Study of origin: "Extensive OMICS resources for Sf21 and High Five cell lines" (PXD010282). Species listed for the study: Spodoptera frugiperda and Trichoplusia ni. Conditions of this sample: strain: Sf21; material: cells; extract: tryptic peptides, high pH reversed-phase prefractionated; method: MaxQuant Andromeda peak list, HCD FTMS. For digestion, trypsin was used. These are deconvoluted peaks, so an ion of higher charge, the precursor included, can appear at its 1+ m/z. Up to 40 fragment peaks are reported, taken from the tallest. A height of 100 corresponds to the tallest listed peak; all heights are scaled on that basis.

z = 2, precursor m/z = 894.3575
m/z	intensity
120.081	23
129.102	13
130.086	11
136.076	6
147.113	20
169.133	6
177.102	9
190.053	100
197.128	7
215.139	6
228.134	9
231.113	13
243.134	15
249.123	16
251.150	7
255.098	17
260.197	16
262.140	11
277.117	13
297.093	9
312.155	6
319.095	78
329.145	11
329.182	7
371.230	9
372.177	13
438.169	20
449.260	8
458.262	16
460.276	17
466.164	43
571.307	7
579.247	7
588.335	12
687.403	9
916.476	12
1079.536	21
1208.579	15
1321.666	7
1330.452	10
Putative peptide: GFGFVEFDDYDPVDK with a calcium ion in place of two protons (+37.947 Da); the site is not settled
Confidence: 40%
Observed mass: 1786.700 Da
Assignments: {"imm(F)": 120.081, "y1": 147.113, "y4": 458.262, "y1-H2O": 129.102, "y2": 262.140, "y1-NH3": 130.086, "b11": 1330.452, "a2": 177.102, "imm(Y)": 136.076}